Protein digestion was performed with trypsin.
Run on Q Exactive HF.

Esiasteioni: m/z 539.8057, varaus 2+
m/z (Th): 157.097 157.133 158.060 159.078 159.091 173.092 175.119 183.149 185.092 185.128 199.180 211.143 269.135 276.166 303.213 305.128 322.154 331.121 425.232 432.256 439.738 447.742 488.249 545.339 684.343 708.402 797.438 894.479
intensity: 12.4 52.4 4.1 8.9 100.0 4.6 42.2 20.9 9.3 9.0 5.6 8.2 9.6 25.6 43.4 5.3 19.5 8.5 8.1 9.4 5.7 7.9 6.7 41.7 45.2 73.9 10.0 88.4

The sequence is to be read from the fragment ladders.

The precursor at m/z 539.8057 with charge 2+ has a neutral mass of 1077.597 Da.

Starting from water plus a proton (19.018), the y series reads from the C-terminus:
y1 175.119: +156.101 = R
y2 303.213: +128.094 = K
y3 432.256: +129.043 = E
y4 545.339: +113.083 = L/I
y5 708.402: +163.063 = Y
y6 894.479: +186.077 = W
End of the y ladder to MH+: 184.13 = possibly A + L/I

So far the sequence reads (184.13 Da)WYLEKR, with masses in place of the unread parts. Leu and Ile weigh the same, so both are written L.

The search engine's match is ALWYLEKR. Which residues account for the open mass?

- AL: calculated 184.121, observed 184.13
The whole peptide comes to 1077.597 Da, against 1077.597 measured.

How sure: 0.99
Identified fragments: a2 = 157.133, imm W = 159.091, y1 = 175.119, b2 = 185.128, y2 = 303.213, y3 = 432.256, y6++ = 447.742, y4 = 545.339, y5 = 708.402, y6 = 894.479